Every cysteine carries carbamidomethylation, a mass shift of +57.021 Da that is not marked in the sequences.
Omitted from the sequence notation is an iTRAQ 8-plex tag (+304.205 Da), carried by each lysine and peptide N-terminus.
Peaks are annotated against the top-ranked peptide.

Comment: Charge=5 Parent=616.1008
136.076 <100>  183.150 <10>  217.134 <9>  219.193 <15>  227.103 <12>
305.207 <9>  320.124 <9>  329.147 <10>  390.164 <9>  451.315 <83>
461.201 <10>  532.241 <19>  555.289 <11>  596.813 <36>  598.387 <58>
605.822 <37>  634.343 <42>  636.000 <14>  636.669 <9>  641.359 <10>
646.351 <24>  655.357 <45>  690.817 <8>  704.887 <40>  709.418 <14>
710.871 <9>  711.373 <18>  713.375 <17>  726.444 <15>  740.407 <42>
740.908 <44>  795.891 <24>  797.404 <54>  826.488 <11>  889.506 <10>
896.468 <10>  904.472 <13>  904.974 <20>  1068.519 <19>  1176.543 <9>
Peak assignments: 136.08 imm Y, 320.12 int(GFD), 451.32 y1, 634.34 b4, 690.82 y9++, 713.38 y3, 795.89 y11++, 797.40 b5, 896.47 b6, 1068.52 b8, 1176.54 y7
Candidates, best first:
1) NTGGYVGDVGFDPLGFSDNFDM[+15.9949]K	good, 90%
Modified residues: oxidation on M22 | Calculated mass: 3075.4745 Da | Bonds covered: 9 of 22 | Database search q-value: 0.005 | Protein match: Uncharacterized protein (PTTT1_LOCUS46718, A0A8J9TLJ4) | Location: 24-46

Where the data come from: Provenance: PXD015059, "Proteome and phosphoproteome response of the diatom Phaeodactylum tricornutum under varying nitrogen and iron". Taxon: Phaeodactylum tricornutum. Experimental condition: material: cells. The proteins underwent trypsin digestion. Data acquired on LTQ Orbitrap Velos.